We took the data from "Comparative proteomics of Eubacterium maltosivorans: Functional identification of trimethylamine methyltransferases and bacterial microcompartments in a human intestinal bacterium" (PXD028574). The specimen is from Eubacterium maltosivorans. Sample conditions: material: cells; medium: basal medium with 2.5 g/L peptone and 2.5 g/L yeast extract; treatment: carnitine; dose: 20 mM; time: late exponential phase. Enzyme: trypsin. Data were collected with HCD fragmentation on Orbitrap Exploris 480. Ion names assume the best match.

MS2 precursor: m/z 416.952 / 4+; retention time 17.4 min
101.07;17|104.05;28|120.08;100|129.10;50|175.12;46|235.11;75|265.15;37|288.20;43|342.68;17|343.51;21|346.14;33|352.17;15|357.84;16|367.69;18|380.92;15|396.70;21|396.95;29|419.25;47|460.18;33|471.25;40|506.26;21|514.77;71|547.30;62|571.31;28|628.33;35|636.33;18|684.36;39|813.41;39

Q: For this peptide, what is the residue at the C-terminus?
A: It is arginine (R).

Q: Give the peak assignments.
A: 120.08 = Imm-F, 514.77 = y8++, 547.30 = y4+, 419.25 = y3+, 175.12 = y1+, 288.20 = y2+, 471.25 = y7++, 813.41 = y6+, 684.36 = y5+, 628.33 = y10++, 346.14 = b3-CH4SO+, 460.18 = b4-CH4SO+, 104.05 = Imm-M, 571.31 = y9++, 343.51 = y8+++, 506.26 = y8-NH3++, 342.68 = y5++, 101.07 = Imm-Q

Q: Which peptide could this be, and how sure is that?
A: M(+15.99)DFNLSKEHQMLR [0.99]

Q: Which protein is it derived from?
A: Acyl-CoA dehydrogenase (CPZ25_015210, A0A4P9CAK9), residues 1 to 13.

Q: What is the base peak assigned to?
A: m/z 120.08 is due to Imm-F, that is, the immonium ion of phenylalanine.